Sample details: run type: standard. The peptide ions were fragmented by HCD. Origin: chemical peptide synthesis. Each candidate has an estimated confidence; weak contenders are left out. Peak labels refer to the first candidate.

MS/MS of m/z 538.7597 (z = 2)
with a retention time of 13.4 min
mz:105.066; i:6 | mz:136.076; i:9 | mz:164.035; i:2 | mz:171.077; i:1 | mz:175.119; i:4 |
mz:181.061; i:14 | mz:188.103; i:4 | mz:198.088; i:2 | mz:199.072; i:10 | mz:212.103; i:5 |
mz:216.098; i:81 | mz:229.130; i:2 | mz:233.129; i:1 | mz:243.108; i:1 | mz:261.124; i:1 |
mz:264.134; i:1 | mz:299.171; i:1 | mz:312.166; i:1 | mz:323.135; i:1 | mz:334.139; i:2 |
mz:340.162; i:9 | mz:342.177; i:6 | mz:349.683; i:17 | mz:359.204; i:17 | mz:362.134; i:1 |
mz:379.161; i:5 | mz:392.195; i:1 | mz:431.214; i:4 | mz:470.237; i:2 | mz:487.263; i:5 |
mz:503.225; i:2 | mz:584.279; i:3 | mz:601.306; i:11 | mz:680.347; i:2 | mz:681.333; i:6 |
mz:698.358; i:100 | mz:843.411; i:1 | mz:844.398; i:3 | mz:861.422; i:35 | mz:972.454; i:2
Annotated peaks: y(1)+ at 175.12 | y(3)+ at 359.20 | y(4)+ at 487.26 | y(5)+ at 601.31 | y(6)+ at 698.36 | y(6)++ at 349.68 | y(7)+ at 861.42 | y(7)++ at 431.21 | b(2)+ at 216.10 | b(3)+ at 379.16 | y(3)-NH3+ at 342.18 | y(4)-NH3+ at 470.24 | y(5)-NH3+ at 584.28 | y(6)-H2O+ at 680.35 | y(6)-NH3+ at 681.33 | y(7)-H2O+ at 843.41 | y(7)-NH3+ at 844.40 | y(8)-NH3+ at 972.45 | b(2)-H2O+ at 198.09 | b(2)-NH3+ at 199.07 | b(3)-NH3+ at 362.13 | a(2)+ at 188.10 | internal PN at 212.10 | internal YP-CO at 233.13 | internal NQ at 243.11 | internal YP at 261.12 | internal PNQ at 340.16 | internal QYPN at 503.23 | imm. Y at 136.08
Assignment: SQYPNQPSR, probability 0.99
Modified residues: none
Elemental formula: C45H69N15O16
Mass error: +0.2 ppm
Measured neutral mass: 1075.505 Da